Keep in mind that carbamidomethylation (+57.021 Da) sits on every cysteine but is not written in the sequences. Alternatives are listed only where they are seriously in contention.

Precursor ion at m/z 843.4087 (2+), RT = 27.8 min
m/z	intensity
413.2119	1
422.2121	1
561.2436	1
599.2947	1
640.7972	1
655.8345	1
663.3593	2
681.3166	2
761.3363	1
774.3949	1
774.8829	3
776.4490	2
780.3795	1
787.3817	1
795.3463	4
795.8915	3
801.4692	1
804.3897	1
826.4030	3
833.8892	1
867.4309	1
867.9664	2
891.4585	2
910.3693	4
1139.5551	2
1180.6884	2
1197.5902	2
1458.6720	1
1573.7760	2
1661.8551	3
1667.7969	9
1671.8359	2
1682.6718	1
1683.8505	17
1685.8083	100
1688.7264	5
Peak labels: 1685.81 [prec], 795.35 [y(6)], 910.37 [y(7)], 774.88 [y(13)(2+)], 891.46 [b(8)], 776.45 [b(7)], 663.36 [b(6)], 422.21 [b(4)], 561.24 [y(4)]
Proposed peptides:
1) HQGVQLIDFSPCER (90%)
PTMs: only the fixed ones; Calculated monoisotopic mass: 1684.7991 Da; Precursor mass error: +2.2 ppm; Matched intensity: 64%; Bonds covered: 6 of 13; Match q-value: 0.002; Source protein: Eukaryotic translation initiation factor 3 subunit B (Eif3b, Q8JZQ9); Organism: Mus musculus; Observed mass: 1684.803 Da

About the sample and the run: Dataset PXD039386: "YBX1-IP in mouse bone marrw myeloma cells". Organism: Mus musculus. The sample: material: bone marrow myeloma cells; treatment: immunoprecipitation with anti-YBX1 antibody; extract: YBX1 immunoprecipitate, in-gel trypsin digest. The digest was prepared with trypsin. These are CID spectra acquired on Q Exactive HF.